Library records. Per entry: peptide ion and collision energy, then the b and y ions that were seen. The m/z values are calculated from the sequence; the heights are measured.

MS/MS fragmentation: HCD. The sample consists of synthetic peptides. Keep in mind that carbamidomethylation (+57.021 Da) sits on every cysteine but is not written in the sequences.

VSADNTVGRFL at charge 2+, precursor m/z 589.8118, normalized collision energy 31
132.10	5	y1
187.11	42	b2
258.14	2	b3
279.17	9	y2
373.17	12	b4
435.27	7	y3
450.73	4	b9++
487.21	3	b5
492.29	100	y4
588.26	5	b6
591.36	86	y5
687.33	1	b7
692.41	61	y6
806.45	74	y7
900.45	8	b9
921.48	71	y8
992.52	85	y9
1047.52	2	b10
1079.55	75	y10

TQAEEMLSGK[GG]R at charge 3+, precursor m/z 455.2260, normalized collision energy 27
175.12	4	y1
230.11	17	b2
281.16	8	y4++
301.15	6	b3
337.70	4	y5++
417.26	4	y2
430.19	5	b4
467.74	1	y7++
474.28	26	y3
559.24	18	b5
561.31	100	y4
567.78	6	y9++
674.39	24	y5
690.28	16	b6
803.36	1	b7
805.43	6	y6
934.48	4	y7

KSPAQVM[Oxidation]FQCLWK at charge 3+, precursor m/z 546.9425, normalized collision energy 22
147.11	31	y1
192.62	1	b4++
216.13	9	b2
256.64	22	b5++
303.66	4	y4++
306.18	32	b6++
313.19	2	b3
333.19	37	y2
367.69	4	y5++
379.70	84	b7++
384.22	8	b4
441.22	20	y6++
446.28	8	y3
453.23	11	b8++
512.28	63	b5
514.74	43	y7++
517.26	17	b9++
564.27	45	y8++
597.28	15	b10++
606.31	41	y4
611.35	52	b6
628.30	3	y9++
653.82	15	b11++
663.82	3	y10++
712.35	25	y11++
734.37	35	y5
746.86	17	b12++
755.86	8	y12++
758.39	23	b7
881.43	100	y6
905.45	6	b8
1028.47	33	y7
1033.51	3	b9
1127.54	5	y8
1306.63	2	b11

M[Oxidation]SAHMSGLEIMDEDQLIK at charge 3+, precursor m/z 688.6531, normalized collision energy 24
147.11	25	y1
260.20	12	y2
359.64	4	b7++
373.28	4	y3
416.18	11	b8++
480.70	63	b9++
496.24	21	y8++
501.34	5	y4
537.24	20	b10++
552.78	9	y9++
574.21	5	b5
602.76	3	b11++
616.37	13	y5
718.26	7	b7
745.41	17	y6
831.35	22	b8
846.34	7	b15++
860.44	87	y7
902.88	11	b16++
960.39	100	b9
991.48	77	y8
1073.48	39	b10
1104.56	17	y9
1233.60	3	y10